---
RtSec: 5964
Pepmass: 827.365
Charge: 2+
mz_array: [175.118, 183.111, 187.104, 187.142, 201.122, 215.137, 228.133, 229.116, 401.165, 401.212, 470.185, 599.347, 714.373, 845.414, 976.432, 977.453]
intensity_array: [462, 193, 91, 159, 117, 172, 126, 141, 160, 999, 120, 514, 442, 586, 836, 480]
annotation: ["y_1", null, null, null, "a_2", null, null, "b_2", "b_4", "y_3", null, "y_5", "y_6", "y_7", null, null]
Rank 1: IDGDNYMMDVVPER (near certain)
PTMs: none
Molecular formula: C69H108N18O25S2
Monoisotopic mass: 1652.7174 Da
Share of listed intensity explained: 61%
Bonds covered: 7 of 13

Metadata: Proteins were subjected to digestion with trypsin. Instrument: Q Exactive.